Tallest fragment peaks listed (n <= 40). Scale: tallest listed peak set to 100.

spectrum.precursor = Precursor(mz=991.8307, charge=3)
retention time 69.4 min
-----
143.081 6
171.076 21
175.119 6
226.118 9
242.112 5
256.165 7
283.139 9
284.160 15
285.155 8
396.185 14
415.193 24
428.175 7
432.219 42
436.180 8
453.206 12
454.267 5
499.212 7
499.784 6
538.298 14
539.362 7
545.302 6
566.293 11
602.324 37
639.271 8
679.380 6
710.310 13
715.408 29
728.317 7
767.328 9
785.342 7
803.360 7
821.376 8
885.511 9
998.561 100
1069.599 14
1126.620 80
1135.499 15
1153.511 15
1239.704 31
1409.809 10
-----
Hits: {"GPSGEAGTAGPP(+15.99)GTP(+15.99)GP(+15.99)QGLLGAP(+15.99)GILGLP(+15.99)GSR": "70%"}
Neutral mass: 2972.470 Da
Marked peaks:
ion	m/z
internal-P(+15.99)G-CO	143.081
internal-P(+15.99)G	171.076
y1	175.119
internal-AGP	226.118
b3	242.112
internal-P(+15.99)GI	284.160
y4-NH3	415.193
b5	428.175
y4	432.219
internal-P(+15.99)GILG	454.267
b6	499.212
y10^2	499.784
y5	545.302
y6	602.324
b8-H2O	639.271
b9-H2O	710.310
y7	715.408
b9	728.317
b10-H2O	767.328
b10	785.342
y9	885.511
y10	998.561
y11	1069.599
y12	1126.620
b14-H2O	1135.499
b14	1153.511
y13	1239.704
y15	1409.809

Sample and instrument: Organism(s): Homo sapiens. Experimental condition: material: skin, hip; extract: insoluble ECM fraction (CNBr digest). The digestion used trypsin. MS used: LTQ Orbitrap Velos.